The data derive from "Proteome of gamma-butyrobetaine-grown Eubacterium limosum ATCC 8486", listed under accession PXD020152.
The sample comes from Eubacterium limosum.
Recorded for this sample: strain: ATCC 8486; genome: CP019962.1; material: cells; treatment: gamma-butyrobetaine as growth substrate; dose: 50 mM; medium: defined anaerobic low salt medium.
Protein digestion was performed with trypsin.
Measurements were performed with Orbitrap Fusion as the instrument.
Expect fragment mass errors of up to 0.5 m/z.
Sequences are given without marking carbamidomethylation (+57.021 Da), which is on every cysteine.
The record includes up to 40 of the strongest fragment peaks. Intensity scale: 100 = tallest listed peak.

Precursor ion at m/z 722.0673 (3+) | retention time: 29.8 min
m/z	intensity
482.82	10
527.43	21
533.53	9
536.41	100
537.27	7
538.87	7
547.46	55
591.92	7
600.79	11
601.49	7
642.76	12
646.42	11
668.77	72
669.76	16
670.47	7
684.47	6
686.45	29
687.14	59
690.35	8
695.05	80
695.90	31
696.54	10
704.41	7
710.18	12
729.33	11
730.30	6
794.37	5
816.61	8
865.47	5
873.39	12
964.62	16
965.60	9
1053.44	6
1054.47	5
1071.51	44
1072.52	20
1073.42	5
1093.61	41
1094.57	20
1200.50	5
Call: NPELKVIAVEPTGSPVLSEGK
Match confidence: tentative
Other possibilities: NPEIKVIAVEPTGSPVLSEGK (tentative)
Mass alone cannot separate the I and L versions.
Precursor neutral mass: 2163.180 Da
Ions assigned under the best match: 482.82 = b9++; 527.43 = y11-H2O++; 536.41 = y11++; 547.46 = b10++; 591.92 = y12-H2O++; 600.79 = y12++; 646.42 = b12++; 729.33 = y7; 730.30 = y7 M+1; 794.37 = b7; 816.61 = b16++ or y8; 865.47 = b8; 873.39 = y9; 964.62 = b9; 965.60 = b9 M+1; 1071.51 = y11; 1072.52 = y11 M+1; 1093.61 = b10; 1094.57 = b10 M+1; 1200.50 = y12